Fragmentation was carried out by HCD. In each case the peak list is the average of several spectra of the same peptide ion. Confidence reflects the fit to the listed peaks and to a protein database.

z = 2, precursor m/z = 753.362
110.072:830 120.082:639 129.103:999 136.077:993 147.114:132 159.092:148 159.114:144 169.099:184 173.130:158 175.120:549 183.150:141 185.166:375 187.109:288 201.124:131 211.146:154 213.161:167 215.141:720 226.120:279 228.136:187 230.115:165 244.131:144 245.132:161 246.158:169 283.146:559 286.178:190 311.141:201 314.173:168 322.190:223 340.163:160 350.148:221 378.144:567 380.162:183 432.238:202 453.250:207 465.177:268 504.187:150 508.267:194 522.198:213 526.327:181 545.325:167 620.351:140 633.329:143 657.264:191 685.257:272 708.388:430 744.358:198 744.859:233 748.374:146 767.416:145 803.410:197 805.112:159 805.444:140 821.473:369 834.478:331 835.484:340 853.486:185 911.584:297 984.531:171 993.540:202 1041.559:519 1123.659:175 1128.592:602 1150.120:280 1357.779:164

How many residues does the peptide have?
Length: 12 residues.

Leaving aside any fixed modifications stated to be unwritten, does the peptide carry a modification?
Yes, this peptide has cyclisation to pyroglutamate on Q1.

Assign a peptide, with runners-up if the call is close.
Q(-17.03)EHSGYIYLWAR
Match confidence: high
Not ruled out: n/a

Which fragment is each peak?
imm Y 136.077
imm H 110.072
y9 1128.592
b3 378.144
y1 175.120
y8 1041.559
y5 708.388
y6 821.473
b6 685.257
b4 465.177
precursor-NH3++ 744.859
a3 350.148
b5 522.198
y3 432.238
precursor-H2O++ 744.358
a6 657.264
y7 984.531
y2 246.158
y4 545.325
b5-H2O 504.187
imm W 159.092
y10++ 633.329

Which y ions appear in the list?
y1, y2, y3, y4, y5, y6, y7, y8, y9 and y10.